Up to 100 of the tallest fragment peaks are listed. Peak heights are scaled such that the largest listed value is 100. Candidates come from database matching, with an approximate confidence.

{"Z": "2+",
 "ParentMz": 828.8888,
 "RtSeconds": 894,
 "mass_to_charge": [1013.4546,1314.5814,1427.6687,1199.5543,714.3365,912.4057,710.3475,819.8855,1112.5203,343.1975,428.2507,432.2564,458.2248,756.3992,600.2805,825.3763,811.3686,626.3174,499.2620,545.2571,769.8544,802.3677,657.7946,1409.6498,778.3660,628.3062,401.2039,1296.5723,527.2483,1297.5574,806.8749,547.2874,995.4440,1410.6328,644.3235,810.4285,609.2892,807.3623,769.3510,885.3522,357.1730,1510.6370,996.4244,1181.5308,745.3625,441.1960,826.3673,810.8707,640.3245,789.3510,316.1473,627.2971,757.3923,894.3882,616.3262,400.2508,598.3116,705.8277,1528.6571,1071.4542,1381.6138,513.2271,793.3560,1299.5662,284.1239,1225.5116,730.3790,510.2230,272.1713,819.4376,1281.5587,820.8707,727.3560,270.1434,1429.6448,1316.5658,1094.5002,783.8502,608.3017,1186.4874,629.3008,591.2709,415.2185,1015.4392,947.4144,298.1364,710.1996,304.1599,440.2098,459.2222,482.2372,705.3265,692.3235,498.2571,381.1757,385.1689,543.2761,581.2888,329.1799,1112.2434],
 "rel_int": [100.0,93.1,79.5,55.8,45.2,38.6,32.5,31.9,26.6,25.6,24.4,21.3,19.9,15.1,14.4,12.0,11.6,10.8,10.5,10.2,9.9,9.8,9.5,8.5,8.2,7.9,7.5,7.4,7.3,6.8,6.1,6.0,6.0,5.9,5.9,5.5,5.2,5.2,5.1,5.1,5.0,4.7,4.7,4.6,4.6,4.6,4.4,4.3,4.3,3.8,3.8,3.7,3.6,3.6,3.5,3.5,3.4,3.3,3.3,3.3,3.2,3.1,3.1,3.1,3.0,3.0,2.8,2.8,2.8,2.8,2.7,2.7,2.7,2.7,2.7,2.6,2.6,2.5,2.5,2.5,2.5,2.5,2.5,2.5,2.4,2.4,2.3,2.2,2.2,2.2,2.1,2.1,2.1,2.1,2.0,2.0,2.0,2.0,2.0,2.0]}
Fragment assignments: 432.2564 [y3], 547.2874 [y4], 710.3475 [y5], 825.3763 [y6], 912.4057 [y7], 1013.4546 [y8], 1112.5203 [y9], 1199.5543 [y10], 600.2805 [y10++], 1314.5814 [y11], 657.7946 [y11++], 1427.6687 [y12], 714.3365 [y12++], 778.3660 [y13++], 343.1975 [b3], 458.2248 [b4], 545.2571 [b5], 644.3235 [b6], 1225.5116 [b11], 1381.6138 [b12], 807.3623 [y6-H2O], 894.3882 [y7-H2O], 995.4440 [y8-H2O], 996.4244 [y8-NH3], 591.2709 [y10-H2O++], 1296.5723 [y11-H2O], 1297.5574 [y11-NH3], 1409.6498 [y12-H2O], 1410.6328 [y12-NH3], 705.3265 [y12-H2O++], 705.8277 [y12-NH3++], 769.8544 [y13-NH3++], 440.2098 [b4-H2O], 441.1960 [b4-NH3], 527.2483 [b5-H2O], 626.3174 [b6-H2O], 627.2971 [b6-NH3], 727.3560 [b7-H2O], 616.3262 [a6], 819.8855 [precursor-H2O++], 415.2185 [internal IDSV]
Proposed peptide: TQIDSVTSDYDREK, probability 99%
Molecular formula: C68H109N19O29
Calculated mass: 1655.7639 Da
Precursor mass error: -0.5 ppm
Bond coverage: 12 of 13
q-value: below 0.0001
Organism: Myxococcus xanthus
Observed mass: 1655.763 Da
Stretches of unproven order: E13-K14

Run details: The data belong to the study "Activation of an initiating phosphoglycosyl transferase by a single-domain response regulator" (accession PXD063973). The sample comes from Myxococcus xanthus DK 1622. Experimental condition: strain: DK1622 background; material: cells. The peptides result from digestion with trypsin. Acquisition details: instrument Orbitrap Exploris 480, fragmentation HCD.